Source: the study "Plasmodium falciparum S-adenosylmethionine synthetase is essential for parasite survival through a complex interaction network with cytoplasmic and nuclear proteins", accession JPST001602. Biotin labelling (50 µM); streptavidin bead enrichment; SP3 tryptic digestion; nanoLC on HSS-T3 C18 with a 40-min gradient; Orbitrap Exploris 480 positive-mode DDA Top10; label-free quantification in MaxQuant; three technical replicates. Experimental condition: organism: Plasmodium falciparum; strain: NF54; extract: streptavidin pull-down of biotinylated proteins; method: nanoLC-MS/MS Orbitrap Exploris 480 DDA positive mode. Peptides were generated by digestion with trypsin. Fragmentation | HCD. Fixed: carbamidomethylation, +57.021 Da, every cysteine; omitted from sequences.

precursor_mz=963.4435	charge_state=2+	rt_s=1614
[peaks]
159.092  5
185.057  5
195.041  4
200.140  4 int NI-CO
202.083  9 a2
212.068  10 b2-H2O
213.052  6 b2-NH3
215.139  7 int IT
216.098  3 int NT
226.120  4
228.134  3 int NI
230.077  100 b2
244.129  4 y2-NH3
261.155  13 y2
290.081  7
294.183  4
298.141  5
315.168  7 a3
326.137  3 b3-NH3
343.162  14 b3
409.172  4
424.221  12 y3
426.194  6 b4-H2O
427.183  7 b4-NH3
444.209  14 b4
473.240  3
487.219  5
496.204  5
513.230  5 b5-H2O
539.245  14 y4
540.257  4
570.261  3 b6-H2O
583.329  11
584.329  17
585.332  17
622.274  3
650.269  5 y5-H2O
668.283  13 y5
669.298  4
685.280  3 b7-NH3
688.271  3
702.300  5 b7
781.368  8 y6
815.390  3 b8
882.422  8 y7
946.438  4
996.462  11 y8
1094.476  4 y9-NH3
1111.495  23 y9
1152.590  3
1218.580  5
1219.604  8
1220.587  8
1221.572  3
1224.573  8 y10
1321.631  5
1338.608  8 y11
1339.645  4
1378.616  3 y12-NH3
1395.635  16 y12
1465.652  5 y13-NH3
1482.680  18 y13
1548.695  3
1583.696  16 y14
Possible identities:
* DNITSGNIDNTLEDYNK, firm, 99%
Mods: none
Chemical formula: C79H124N22O34
Calculated monoisotopic mass: 1924.8650 Da
Matched intensity: 72%
Backbone bonds with an ion: 14 of 16
Neutral mass: 1924.872 Da
Order taken from the database: D1-N2, N16-K17